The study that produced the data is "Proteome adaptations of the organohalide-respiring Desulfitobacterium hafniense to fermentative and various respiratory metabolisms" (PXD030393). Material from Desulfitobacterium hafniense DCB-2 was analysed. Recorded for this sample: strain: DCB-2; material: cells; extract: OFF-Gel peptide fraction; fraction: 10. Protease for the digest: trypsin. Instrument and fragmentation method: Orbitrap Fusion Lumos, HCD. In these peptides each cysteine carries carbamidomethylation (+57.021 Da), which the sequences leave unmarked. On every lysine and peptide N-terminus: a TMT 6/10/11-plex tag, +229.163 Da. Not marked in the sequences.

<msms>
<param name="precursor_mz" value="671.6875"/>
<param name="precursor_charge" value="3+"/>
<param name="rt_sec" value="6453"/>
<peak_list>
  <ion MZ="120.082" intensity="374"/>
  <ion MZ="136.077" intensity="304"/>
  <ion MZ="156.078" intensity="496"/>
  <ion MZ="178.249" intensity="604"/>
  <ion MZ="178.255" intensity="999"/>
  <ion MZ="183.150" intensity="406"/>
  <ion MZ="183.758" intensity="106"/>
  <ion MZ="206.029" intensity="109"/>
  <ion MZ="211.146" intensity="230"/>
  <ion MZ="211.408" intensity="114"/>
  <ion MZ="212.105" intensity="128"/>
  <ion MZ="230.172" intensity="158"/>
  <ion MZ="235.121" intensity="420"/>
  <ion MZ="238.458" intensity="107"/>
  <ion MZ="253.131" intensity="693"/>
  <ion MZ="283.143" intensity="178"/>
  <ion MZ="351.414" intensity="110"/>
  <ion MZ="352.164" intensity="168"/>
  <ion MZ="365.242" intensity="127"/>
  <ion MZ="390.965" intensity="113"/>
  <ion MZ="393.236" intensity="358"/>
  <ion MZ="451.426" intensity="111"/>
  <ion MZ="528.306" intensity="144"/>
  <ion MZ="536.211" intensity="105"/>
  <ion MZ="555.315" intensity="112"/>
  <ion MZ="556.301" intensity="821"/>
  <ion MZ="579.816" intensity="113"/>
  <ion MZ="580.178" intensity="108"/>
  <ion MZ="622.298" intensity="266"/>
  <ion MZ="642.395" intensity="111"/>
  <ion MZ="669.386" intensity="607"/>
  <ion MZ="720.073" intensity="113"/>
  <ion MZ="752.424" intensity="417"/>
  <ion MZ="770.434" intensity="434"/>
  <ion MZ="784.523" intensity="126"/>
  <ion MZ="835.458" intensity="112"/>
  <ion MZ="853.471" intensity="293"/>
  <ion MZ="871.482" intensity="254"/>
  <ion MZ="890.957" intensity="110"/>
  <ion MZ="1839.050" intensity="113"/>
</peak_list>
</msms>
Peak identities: 156.078 -> y1+ | 253.131 -> y2+ | 622.298 -> y6+ | 393.236 -> b1+ | 556.301 -> b2+ | 669.386 -> b3+ | 770.434 -> b4+ | 871.482 -> b5+ | 235.121 -> y2-H2O+ | 752.424 -> b4-H2O+ | 853.471 -> b5-H2O+ | 365.242 -> a1+ | 528.306 -> a2+ | 183.150 -> int. PI-CO | 211.146 -> int. PI | 212.105 -> int. PN | 283.143 -> int. PNA | 120.082 -> immonium F | 136.077 -> immonium Y | 230.172 -> whole tag
Top hit: YYITTPIFYPNASPH
Reliability: 99%
Competing matches: none close
Modified residues: only the fixed ones
Chemical formula: C95[13C]4H138N19[15N]O25
Calculated monoisotopic mass: 2012.0247 Da
Error: +7.9 ppm
Matched intensity: 66%
Protein's organism: Desulfitobacterium hafniense
Termini: one end was not made by the enzyme
Order not fixed by the main ion series: P6-Y9, P10-S13